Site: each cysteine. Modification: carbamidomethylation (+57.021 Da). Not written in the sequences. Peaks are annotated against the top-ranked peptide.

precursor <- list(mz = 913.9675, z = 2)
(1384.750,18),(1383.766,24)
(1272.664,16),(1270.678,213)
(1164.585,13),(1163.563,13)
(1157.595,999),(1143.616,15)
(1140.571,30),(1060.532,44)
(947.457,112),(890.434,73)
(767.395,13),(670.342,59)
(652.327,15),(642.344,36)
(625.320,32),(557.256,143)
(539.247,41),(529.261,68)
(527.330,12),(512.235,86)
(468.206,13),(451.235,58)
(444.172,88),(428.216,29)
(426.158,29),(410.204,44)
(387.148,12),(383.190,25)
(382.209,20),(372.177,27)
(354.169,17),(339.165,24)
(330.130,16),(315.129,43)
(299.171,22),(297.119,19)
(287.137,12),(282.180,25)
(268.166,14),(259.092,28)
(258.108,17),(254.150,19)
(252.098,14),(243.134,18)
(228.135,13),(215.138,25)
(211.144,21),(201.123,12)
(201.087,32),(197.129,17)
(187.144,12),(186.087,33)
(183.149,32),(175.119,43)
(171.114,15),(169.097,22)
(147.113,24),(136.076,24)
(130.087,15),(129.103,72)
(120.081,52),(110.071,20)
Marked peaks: 175.119 [y(1) +R], 451.235 [y(3) +FE], 890.434 [y(7)], 947.457 [y(8) +G], 1060.532 [y(9) +L], 1157.595 [y(10) +P], 1270.678 [y(11) +L], 1383.766 [y(12) +I], 186.087 [b(3) +GGA], 315.129 [b(4) +E], 444.172 [b(5) +E], 557.256 [b(6) +I], 670.342 [b(7) +L], 767.395 [b(8) +P], 287.137 [y(2)-17], 1140.571 [y(10)-17], 297.119 [b(4)-18], 426.158 [b(5)-18], 539.247 [b(6)-18], 652.327 [b(7)-18], 529.261 [a(6)], 642.344 [a(7)], 171.114 [internal-LG], 183.149 [internal-LP-28], 201.087 [internal-AE], 211.144 [internal-LP], 215.138 [internal-EI-28], 228.135 [internal-LN], 243.134 [internal-EI], 258.108 [internal-GAE], 259.092 [internal-EE], 268.166 [internal-PLG], 330.130 [internal-AEE], 372.177 [internal-EEI], 382.209 [internal-GPLN], 387.148 [internal-GAEE], 120.081 [F immonium]
Suggested sequence: GGAEEILPLGPLNDFER
Conf.: very strong, 99%
Chemical formula: C81H127N21O27
Precursor mass error: -0.3 ppm
Source protein: Malate dehydrogenase (LOC100841882, A0A0Q3GPP4)
Residues: 320-336
Protein's organism: Brachypodium distachyon
Precursor neutral mass: 1825.920 Da
Residues the ladder does not order: G1-A3, P11-D14, F15-E16

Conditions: The material is from Brachypodium distachyon. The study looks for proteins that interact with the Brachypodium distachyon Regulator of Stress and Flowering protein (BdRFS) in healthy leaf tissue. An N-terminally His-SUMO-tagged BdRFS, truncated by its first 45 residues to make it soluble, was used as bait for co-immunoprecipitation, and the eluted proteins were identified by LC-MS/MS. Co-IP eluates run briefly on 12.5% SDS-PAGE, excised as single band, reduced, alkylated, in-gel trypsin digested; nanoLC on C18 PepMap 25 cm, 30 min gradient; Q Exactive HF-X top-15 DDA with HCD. enzyme=trypsin. Processing: isotope clusters collapsed and converted to charge 1; other peaks left as measured.